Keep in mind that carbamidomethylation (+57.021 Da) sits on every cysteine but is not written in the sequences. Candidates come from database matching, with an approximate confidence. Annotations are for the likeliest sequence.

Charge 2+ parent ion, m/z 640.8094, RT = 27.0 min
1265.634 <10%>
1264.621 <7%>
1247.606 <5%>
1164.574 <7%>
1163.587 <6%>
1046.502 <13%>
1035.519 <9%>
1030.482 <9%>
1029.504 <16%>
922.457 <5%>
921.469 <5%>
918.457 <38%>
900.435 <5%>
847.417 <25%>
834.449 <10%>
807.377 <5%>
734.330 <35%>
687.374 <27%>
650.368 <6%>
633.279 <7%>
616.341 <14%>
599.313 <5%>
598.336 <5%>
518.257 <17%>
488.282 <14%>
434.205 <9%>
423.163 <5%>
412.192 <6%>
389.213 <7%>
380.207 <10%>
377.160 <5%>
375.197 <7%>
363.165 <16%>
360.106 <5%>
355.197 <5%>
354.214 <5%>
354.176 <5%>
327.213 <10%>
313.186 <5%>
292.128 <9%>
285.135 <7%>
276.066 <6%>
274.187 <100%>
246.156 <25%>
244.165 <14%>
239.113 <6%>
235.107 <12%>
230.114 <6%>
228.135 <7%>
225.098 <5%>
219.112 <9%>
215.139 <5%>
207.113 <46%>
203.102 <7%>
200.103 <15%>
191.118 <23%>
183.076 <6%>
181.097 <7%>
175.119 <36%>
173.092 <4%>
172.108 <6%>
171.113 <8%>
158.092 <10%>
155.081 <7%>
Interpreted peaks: y1 +R at 175.119 | y2 +V at 274.187 | y3 +D at 389.213 | y4 +E at 518.257 | y5 +D at 633.279 | y6 +T at 734.330 | y7 +L at 847.417 | y8 +A at 918.457 | y9 +Q at 1046.502 | b2 +AY at 235.107 | b3 +Q at 363.165 | b4 +A at 434.205 | y1-NH3 at 158.092 | y8-H2O at 900.435 | a2 at 207.113 | internal-QA-CO at 172.108 | internal-QA at 200.103 | internal-LT at 215.139 | internal-YQ at 292.128 | internal-QAL at 313.186 | internal-DED at 360.106
Proposed peptides:
1. AYQALTDEDVR | 0.99
PTMs: none | Elemental formula: C54H85N15O21 | Theoretical neutral mass: 1279.6044 Da | Bonds covered: 9 of 10 | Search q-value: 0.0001 | Protein match: Translocation protein sec63 (MMYC01_206587, A0A175W0K5) | Measured neutral mass: 1279.604 Da | Residues the ladder does not order: A1-Y2

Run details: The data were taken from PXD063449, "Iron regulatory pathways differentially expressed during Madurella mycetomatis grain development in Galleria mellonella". Organism of origin: Madurella mycetomatis. Experimental condition: strain: MM55; material: mycelia; treatment: iron limitation; time: 7 days; medium: iron-deplete yeast nitrogen base with glucose and glutamine, pH 6.5; extract: SDS lysate, FASP tryptic digest. Protease: trypsin. How were the spectra acquired? On Q Exactive, using HCD.